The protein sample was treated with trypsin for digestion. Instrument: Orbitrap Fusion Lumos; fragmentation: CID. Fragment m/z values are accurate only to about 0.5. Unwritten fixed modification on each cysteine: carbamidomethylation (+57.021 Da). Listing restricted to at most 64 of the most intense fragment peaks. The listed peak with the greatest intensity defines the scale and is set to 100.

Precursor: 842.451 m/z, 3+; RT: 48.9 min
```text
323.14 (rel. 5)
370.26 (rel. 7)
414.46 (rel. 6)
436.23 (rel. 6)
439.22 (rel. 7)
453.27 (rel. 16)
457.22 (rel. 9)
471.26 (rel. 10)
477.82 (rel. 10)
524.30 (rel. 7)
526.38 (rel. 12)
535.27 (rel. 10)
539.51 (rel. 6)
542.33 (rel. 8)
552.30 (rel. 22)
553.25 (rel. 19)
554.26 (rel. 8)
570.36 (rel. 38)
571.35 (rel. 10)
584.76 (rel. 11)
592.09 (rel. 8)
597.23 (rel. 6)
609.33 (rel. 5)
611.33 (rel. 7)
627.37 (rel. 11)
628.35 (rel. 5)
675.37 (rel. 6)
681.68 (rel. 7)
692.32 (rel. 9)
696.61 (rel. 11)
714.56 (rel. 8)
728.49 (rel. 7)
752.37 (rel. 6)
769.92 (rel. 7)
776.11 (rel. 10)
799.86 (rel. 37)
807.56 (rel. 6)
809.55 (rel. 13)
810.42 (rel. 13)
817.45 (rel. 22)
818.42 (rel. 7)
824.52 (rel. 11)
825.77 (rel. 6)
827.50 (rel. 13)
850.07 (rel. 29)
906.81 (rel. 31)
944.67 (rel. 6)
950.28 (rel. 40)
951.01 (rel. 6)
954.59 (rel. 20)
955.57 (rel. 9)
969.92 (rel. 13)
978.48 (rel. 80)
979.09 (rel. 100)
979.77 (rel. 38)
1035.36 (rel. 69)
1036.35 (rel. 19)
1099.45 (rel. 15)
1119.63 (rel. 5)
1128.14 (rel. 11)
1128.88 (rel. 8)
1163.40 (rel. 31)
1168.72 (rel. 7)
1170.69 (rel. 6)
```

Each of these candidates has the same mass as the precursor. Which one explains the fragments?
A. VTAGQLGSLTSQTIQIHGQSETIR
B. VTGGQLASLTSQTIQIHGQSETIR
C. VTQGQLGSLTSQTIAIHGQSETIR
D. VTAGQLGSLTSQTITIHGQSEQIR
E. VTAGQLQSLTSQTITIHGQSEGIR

D
The b and y ions that match come to 17 for A, 12 for B, 5 for C, 20 for D and 7 for E.

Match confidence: very strong, 99%
Interpreted peaks:
978.48 y18++
1035.36 y19++
950.28 y17++
570.36 b6
799.86 y14++
1163.40 y22++
906.81 y16++
850.07 y15++
817.45 y7
552.30 b6-H2O
954.59 y8
1099.45 y20++
809.55 b9-H2O or y23+++
827.50 b9
584.76 y10++
627.37 b7
477.82 y8++
776.11 y22+++
571.35 b6 isotope
457.22 b5
955.57 y8 isotope
692.32 y12++
542.33 a6
714.56 b8
439.22 b5-H2O
818.42 y7 isotope
1168.72 y10
1119.63 b22++
609.33 b7-H2O
628.35 b7 isotope